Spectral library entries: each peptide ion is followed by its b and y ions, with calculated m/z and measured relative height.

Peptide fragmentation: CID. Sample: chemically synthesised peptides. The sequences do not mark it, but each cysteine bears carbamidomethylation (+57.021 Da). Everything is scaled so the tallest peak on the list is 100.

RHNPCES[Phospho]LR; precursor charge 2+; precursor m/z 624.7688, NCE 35
253.14: 7 = b4++
288.20: 100 = y2
292.63: 2 = y4++
294.17: 38 = b2
372.64: 14 = y5++
397.67: 10 = b6++
408.21: 59 = b3
421.17: 5 = y6++
455.20: 21 = y3
481.17: 11 = b7++
505.26: 42 = b4
537.71: 13 = b8++
546.72: 33 = y8++
584.24: 9 = y4
665.29: 8 = b5
744.27: 74 = y5
794.34: 39 = b6
841.33: 76 = y6
955.37: 19 = y7
961.33: 4 = b7

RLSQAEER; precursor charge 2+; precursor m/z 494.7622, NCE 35
175.12: 23 = y1
270.19: 5 = b2
304.16: 75 = y2
316.65: 3 = y5++
343.19: 2 = b6++
357.22: 5 = b3
416.71: 25 = y7++
485.28: 98 = b4
504.24: 4 = y4
556.32: 8 = b5
632.30: 7 = y5
685.36: 100 = b6
719.33: 4 = y6
814.41: 35 = b7
832.42: 16 = y7

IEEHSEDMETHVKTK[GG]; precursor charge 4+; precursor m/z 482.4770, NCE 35
243.13: 7 = b2
295.19: 1 = y4++
362.20: 1 = y2
363.16: 3 = b6++
414.24: 13 = y6++
420.67: 3 = b7++
444.55: 5 = y10+++
446.85: 5 = b11+++
473.56: 6 = y11+++
490.30: 3 = y3
509.24: 2 = b4
519.24: 8 = y12+++
544.28: 9 = y8++
550.71: 14 = b9++
556.25: 49 = b14+++
562.26: 46 = y13+++
589.37: 11 = y4
601.80: 10 = y9++
605.27: 100 = y14+++
666.32: 6 = y10++
709.83: 10 = y11++
840.34: 1 = b7

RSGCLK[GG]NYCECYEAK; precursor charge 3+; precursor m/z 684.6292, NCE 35
218.15: 15 = y2
244.14: 4 = b2
301.16: 4 = b3
335.65: 1 = y5++
347.19: 6 = y3
400.17: 3 = y6++
408.71: 20 = b6++
461.19: 18 = b4
465.73: 15 = b7++
480.18: 9 = y7++
510.26: 17 = y4
547.26: 48 = b8++
561.72: 12 = y8++
574.28: 70 = b5
618.74: 29 = y9++
627.28: 13 = b9++
670.29: 40 = y5
691.80: 3 = b10++
739.81: 13 = y10++
771.82: 10 = b11++
796.35: 5 = y11++
799.33: 63 = y6
816.41: 30 = b6
853.35: 10 = b12++
876.36: 1 = y12++
904.87: 4 = y13++
917.87: 31 = b13++
930.46: 14 = b7
948.39: 2 = y14++
953.39: 23 = b14++
959.36: 100 = y7
1093.52: 5 = b8
1122.42: 32 = y8
1236.47: 27 = y9

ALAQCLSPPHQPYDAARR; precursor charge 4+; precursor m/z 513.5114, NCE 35
185.13: 5 = b2
237.15: 2 = y4++
256.17: 2 = b3
371.86: 1 = y9+++
384.22: 2 = b4
404.21: 1 = y10+++
424.72: 1 = y7++
436.56: 50 = y11+++
465.57: 17 = y12+++
488.75: 1 = y8++
503.26: 8 = y13+++
544.25: 3 = b5
557.28: 34 = y9++
599.29: 10 = y15+++
602.30: 2 = b11++
605.81: 3 = y10++
622.97: 100 = y16+++
626.31: 1 = b17+++
654.33: 10 = y11++
657.34: 3 = b6
660.67: 2 = y17+++
697.85: 10 = y12++
744.37: 5 = b7
754.39: 5 = y13++
834.41: 9 = y14++

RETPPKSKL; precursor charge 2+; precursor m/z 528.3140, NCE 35
242.63: 2 = b4++
260.20: 12 = y2
286.15: 3 = b2
347.23: 10 = y3
355.20: 2 = b6++
387.20: 8 = b3
398.72: 11 = b7++
450.26: 89 = y8++
462.77: 100 = b8++
484.25: 1 = b4
572.38: 3 = y5
581.30: 3 = b5
669.43: 6 = y6
709.40: 62 = b6
770.48: 4 = y7
796.43: 11 = b7
899.52: 1 = y8

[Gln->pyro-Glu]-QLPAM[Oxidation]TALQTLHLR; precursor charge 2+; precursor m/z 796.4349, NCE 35
288.20: 6 = y2
322.18: 4 = b3
393.21: 4 = b4
425.26: 25 = y3
476.29: 1 = y8++
526.81: 2 = y9++
538.35: 13 = y4
540.25: 4 = b5
600.33: 7 = y10++
635.85: 2 = y11++
639.39: 28 = y5
641.30: 4 = b6
652.84: 22 = b12++
684.38: 100 = y12++
712.33: 5 = b7
767.45: 34 = y6
825.42: 5 = b8
880.54: 35 = y7
951.57: 25 = y8
953.48: 1 = b9
1052.62: 27 = y9
1054.52: 5 = b10
1199.66: 2 = y10
1270.69: 2 = y11
1304.67: 7 = b12
1417.75: 6 = b13

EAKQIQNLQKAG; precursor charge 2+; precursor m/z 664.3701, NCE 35
275.17: 26 = y3
329.18: 6 = b3
403.23: 9 = y4
457.24: 12 = b4
463.26: 3 = b8++
516.31: 9 = y5
527.29: 21 = b9++
564.33: 32 = y10++
570.32: 12 = b5
591.34: 18 = b10++
599.85: 56 = y11++
626.85: 100 = b11++
630.36: 29 = y6
698.38: 9 = b6
758.42: 32 = y7
812.43: 9 = b7
871.50: 35 = y8
925.51: 21 = b8
999.56: 32 = y9
1053.57: 38 = b9

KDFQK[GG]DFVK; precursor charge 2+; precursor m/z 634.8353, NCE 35
244.13: 10 = b2
246.18: 11 = y2
375.71: 1 = y5++
381.20: 2 = b5++
391.20: 12 = b3
393.25: 74 = y3
438.71: 4 = b6++
439.74: 7 = y6++
508.28: 25 = y4
512.25: 11 = b7++
513.27: 20 = y7++
519.26: 12 = b4
561.78: 21 = b8++
570.79: 25 = y8++
750.41: 32 = y5
761.39: 21 = b5
876.42: 88 = b6
878.47: 19 = y6
1023.49: 23 = b7
1025.54: 66 = y7
1122.56: 96 = b8
1140.57: 100 = y8